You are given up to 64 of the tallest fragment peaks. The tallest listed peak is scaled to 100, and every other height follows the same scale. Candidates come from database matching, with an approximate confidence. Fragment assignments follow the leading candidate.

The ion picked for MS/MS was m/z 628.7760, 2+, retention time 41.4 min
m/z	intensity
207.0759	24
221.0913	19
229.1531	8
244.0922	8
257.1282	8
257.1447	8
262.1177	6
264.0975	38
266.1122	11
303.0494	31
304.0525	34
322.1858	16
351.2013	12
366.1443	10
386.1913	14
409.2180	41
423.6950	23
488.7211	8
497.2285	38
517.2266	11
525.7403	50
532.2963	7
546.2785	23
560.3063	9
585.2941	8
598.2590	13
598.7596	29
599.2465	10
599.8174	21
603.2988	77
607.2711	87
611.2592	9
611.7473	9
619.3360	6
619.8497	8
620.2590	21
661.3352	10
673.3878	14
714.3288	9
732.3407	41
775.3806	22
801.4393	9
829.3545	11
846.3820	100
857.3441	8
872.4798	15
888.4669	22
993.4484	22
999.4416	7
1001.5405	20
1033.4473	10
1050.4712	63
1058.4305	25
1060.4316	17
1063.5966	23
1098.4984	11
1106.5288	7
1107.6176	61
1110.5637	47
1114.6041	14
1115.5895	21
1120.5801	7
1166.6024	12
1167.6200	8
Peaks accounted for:
- 207.0759: b1
- 244.0922: internal NE
- 262.1177: internal FN
- 264.0975: b2
- 322.1858: y2
- 409.2180: y3
- 423.6950: y7 2+
- 488.7211: y8-NH3 2+
- 497.2285: y8 2+
- 517.2266: y9-NH3 2+
- 525.7403: y9 2+
- 546.2785: y4
- 603.2988: y5
- 620.2590: prec-NH3 2+
- 714.3288: y6-H2O
- 732.3407: y6
- 829.3545: y7-NH3
- 846.3820: y7
- 993.4484: y8
- 1033.4473: y9-NH3
- 1050.4712: y9
Top hit: (carb)-YGFNEGHSFR (confident, 99%)
Modifications: carbamylation on the N-terminus
Elemental formula: C56H73N17O17
Monoisotopic mass: 1255.5370 Da
Mass error: +0.3 ppm
Source protein: Large ribosomal subunit protein uL15m (MRPL15, Q9P015)
Residues: 81-90
Organism: Homo sapiens
Measured neutral mass: 1255.537 Da
Order not shown by the fragments: F9-R10

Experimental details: The sample was sourced from Homo sapiens. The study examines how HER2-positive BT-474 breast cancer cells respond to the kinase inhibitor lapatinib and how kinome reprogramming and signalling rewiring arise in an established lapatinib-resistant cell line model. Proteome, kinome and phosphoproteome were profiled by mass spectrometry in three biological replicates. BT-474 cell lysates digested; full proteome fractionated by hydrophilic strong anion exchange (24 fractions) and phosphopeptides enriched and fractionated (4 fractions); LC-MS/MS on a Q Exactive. The sample: strain: BT-474; material: cultured breast cancer cells; extract: full proteome, hydrophilic strong anion exchange fractionation; fraction: 14. Digestion protease: trypsin. Fragmentation mode: HCD.